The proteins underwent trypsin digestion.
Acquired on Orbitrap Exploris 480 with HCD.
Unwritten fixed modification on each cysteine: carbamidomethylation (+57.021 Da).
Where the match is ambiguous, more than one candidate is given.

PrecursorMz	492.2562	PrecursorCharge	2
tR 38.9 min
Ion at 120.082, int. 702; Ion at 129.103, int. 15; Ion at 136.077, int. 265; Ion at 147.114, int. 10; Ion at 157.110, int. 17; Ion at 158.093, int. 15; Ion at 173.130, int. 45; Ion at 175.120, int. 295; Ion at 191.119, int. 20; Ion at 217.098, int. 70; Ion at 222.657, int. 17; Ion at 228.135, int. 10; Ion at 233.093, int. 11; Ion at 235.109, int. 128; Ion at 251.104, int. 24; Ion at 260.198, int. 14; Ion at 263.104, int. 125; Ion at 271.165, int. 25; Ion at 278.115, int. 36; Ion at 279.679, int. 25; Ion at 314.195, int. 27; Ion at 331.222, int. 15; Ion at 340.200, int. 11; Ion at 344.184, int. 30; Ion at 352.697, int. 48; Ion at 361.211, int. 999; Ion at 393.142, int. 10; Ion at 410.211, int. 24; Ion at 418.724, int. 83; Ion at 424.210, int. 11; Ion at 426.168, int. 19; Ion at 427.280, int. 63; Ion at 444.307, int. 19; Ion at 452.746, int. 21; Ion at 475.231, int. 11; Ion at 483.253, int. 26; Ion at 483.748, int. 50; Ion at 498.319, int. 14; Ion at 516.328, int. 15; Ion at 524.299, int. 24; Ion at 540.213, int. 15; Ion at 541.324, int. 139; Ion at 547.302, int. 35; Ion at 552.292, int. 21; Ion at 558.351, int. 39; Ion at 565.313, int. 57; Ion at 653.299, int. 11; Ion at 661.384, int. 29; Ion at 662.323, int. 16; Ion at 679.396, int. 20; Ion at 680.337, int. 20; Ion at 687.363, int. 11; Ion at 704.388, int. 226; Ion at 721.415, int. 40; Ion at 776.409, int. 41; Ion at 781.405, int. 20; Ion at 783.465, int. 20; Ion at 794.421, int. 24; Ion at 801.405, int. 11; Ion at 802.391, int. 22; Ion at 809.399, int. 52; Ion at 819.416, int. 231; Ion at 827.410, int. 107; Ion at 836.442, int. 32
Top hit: FDYNLRR
Estimated probability: 0.99
Other possibilities: none in contention
PTMs: none | Elemental formula: C44H66N14O12 | Explained intensity: 84% | Cleavages seen: 6 of 6 | Precursor neutral mass: 982.498 Da | Order taken from the database: none
Marked peaks: 120.082 (imm(F)) | 136.077 (imm(Y)) | 157.110 (y(1)-H2O) | 158.093 (y(1)-NH3) | 175.120 (y(1)) | 228.135 (internal NL) | 235.109 (a(2)) | 263.104 (b(2)) | 271.165 (y(4)-NH3²⁺) | 278.115 (internal YN) | 279.679 (y(4)²⁺) | 314.195 (y(2)-NH3) | 331.222 (y(2)) | 352.697 (y(5)-NH3²⁺) | 361.211 (y(5)²⁺) | 393.142 (internal DYN) | 410.211 (y(6)-NH3²⁺) | 418.724 (y(6)²⁺) | 426.168 (b(3)) | 427.280 (y(3)-NH3) | 444.307 (y(3)) | 483.253 (p-H2O²⁺) | 483.748 (p-NH3²⁺) | 540.213 (b(4)) | 541.324 (y(4)-NH3) | 547.302 (internal YNLR) | 558.351 (y(4)) | 653.299 (b(5)) | 704.388 (y(5)-NH3) | 721.415 (y(5)) | 781.405 (a(6)) | 809.399 (b(6)) | 819.416 (y(6)-NH3) | 836.442 (y(6))